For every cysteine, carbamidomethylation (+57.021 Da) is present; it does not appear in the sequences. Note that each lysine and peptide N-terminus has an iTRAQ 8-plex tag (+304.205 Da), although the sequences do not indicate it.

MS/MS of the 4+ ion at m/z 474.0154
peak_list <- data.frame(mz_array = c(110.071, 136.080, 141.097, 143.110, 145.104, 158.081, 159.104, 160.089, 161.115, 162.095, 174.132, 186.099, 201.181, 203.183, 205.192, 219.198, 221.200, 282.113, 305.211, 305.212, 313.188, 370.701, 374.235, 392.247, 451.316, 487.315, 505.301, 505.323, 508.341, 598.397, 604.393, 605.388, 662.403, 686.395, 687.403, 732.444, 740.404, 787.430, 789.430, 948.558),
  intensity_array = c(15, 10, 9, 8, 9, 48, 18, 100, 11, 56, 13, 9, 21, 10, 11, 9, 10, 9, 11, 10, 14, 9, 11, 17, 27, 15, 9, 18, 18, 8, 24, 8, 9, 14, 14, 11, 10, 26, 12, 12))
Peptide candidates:
  SLVQPDSAEGPGK, probability 99%
PTMs: only the fixed ones
Calculated monoisotopic mass: 1892.0465 Da
Share of listed intensity explained: 23%
Bond coverage: 8 of 12
Precursor neutral mass: 1892.032 Da
Peaks accounted for: 451.316: y1, 508.341: y2, 605.388: y3, 662.403: y4, 392.247: b1, 505.323: b2, 604.393: b3, 732.444: b4, 487.315: b2-H2O, 305.211: tag ion

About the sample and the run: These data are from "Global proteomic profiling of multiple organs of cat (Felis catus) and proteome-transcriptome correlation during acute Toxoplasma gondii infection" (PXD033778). Sample source (organism): Felis catus. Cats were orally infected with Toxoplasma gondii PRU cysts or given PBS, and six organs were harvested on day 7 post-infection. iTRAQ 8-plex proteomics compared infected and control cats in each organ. Proteins were digested with trypsin. The data come from TripleTOF 5600.